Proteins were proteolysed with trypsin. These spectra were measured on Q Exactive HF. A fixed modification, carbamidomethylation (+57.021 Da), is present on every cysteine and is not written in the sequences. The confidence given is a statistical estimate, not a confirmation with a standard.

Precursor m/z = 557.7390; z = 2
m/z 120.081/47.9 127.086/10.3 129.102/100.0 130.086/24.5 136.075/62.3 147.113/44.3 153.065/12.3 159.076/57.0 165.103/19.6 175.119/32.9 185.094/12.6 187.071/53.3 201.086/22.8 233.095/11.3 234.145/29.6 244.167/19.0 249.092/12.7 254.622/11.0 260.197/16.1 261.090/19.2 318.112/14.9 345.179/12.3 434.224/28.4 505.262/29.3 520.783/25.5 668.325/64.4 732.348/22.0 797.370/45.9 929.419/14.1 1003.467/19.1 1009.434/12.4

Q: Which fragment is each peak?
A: 129.102 -> y1-H2O, 130.086 -> y1-NH3, 136.075 -> imm(Y), 147.113 -> y1, 159.076 -> a2, 187.071 -> b2, 201.086 -> internal-AE, 233.095 -> internal-ME-CO, 234.145 -> y2, 261.090 -> internal-ME, 318.112 -> b3, 345.179 -> y3-H2O, 434.224 -> y4, 505.262 -> y5, 668.325 -> y6, 797.370 -> y7

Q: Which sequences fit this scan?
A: DAMEYAAESK (0.99)

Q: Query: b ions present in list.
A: b2 and b3.

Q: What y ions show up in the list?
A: y1, y2, y4, y5, y6 and y7.